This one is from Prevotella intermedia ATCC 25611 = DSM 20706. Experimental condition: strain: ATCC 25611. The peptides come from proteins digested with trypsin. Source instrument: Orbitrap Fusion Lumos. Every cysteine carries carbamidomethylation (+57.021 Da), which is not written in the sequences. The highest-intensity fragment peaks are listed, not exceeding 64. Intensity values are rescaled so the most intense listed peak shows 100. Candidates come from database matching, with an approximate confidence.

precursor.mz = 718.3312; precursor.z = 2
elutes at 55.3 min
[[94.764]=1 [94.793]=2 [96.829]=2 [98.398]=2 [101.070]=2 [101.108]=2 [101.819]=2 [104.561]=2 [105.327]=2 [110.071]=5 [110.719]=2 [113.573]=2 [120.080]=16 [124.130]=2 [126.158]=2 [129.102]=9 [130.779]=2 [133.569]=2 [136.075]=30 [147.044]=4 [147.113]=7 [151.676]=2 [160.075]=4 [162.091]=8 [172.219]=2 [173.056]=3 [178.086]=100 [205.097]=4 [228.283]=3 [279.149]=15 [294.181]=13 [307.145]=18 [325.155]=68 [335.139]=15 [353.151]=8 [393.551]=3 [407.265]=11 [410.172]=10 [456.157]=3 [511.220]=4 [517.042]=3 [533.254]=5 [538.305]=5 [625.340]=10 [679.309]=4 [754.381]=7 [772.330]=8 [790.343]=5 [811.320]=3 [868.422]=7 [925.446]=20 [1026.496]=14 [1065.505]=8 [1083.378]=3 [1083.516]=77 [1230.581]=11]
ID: (+42.01)-YFGTGNESMLFK
Estimated probability: 80%
Not ruled out: n/a
Neutral mass: 1434.648 Da
Peak labels:
- 178.086: a1
- 1083.516: y10
- 325.155: a2
- 136.075: imm(Y)
- 925.446: y8
- 120.080: imm(F)
- 335.139: b2-H2O
- 1026.496: y9
- 294.181: y2
- 1230.581: y11
- 407.265: y3
- 625.340: y5
- 410.172: b3
- 129.102: y1-H2O
- 353.151: b2
- 1065.505: y10-H2O
- 754.381: y6
- 147.113: y1
- 868.422: y7
- 538.305: y4
- 533.254: y10-H2O^2
- 205.097: internal-FG
- 511.220: b4
- 811.320: b7
- 101.108: imm(K)